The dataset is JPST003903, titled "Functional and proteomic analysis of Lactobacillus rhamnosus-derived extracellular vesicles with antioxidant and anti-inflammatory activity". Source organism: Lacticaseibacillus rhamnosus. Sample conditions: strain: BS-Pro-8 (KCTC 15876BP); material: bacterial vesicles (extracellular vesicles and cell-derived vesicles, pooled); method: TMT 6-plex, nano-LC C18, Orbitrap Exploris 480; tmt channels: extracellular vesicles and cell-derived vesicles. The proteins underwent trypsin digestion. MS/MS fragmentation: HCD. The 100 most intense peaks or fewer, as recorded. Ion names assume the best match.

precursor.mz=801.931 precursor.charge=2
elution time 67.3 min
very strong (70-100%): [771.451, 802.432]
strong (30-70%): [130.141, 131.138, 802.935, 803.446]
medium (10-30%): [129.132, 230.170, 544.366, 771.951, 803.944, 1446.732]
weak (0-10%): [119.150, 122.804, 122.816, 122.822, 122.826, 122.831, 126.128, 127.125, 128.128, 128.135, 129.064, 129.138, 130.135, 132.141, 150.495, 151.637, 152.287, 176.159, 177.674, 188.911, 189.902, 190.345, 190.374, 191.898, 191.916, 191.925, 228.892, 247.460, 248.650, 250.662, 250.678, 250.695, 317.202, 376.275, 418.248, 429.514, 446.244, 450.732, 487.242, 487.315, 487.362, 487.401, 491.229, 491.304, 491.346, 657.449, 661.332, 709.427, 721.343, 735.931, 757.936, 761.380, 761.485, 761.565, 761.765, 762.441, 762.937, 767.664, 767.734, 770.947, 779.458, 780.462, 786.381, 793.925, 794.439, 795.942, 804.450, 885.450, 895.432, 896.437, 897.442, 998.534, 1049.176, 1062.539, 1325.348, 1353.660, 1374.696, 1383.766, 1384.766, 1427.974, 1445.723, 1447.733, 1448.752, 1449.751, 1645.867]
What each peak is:
ion	m/z
y1	376.275
y5	779.458
b1	317.202
b2	446.244
b4	661.332
b6	895.432
a2	418.248
intact tag	230.170
reporter ion	126.128
reporter ion	127.125
reporter ion	128.128
reporter ion	128.135
reporter ion	129.132
reporter ion	129.138
reporter ion	130.135
reporter ion	130.141
reporter ion	131.138
reporter ion 13C	132.141
b6 13C	896.437
b6 13C2	897.442
First choice: (tmt)-SESQYAGFQK(tmt) (prob. 90%)
Modified residues: a TMT 6/10/11-plex tag on the N-terminus and a TMT 6/10/11-plex tag on K10
Matched intensity: 21%
Residues the ladder does not order: S3-Q4, G7-Q9